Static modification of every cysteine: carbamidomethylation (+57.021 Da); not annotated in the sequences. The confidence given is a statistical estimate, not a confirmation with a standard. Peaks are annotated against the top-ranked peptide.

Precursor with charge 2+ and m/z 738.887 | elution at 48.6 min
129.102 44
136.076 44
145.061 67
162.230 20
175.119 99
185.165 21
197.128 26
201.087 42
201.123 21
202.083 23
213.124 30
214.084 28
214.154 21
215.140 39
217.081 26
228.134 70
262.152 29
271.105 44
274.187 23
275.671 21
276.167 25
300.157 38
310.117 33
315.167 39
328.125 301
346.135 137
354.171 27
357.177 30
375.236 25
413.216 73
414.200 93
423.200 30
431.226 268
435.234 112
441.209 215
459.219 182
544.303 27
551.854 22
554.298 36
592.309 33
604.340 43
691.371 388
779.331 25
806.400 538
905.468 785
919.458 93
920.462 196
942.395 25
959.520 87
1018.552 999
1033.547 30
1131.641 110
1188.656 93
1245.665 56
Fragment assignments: 175.119 = y1 | 276.167 = y2 | 375.236 = y3 | 604.340 = y6 | 691.371 = y7 | 806.400 = y8 | 905.468 = y9 | 1018.552 = y10 | 1131.641 = y11 | 1188.656 = y12 | 145.061 = b2 | 346.135 = b5 | 459.219 = b6 | 214.084 = b3-H2O | 271.105 = b4-H2O | 328.125 = b5-H2O | 441.209 = b6-H2O | 554.298 = b7-H2O | 431.226 = a6 | 201.123 = int. VT | 202.083 = int. GSG | 228.134 = int. GGI | 315.167 = int. SGGI
Suggested sequence: SGSGGIIVDSGTAVTR
Estimated confidence: secure
Lower-ranked matches: none in contention
PTMs: none
Elemental formula: C60H105N19O24
Theoretical neutral mass: 1475.7580 Da
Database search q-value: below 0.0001
Neutral mass: 1475.759 Da

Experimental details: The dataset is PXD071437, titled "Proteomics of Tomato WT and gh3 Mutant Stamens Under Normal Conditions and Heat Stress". organism=Solanum lycopersicum. Recorded for this sample: strain: Micro-Tom; material: stamens from 10 mm floral buds. The peptides come from proteins digested with trypsin. Instrument for these spectra: Q Exactive.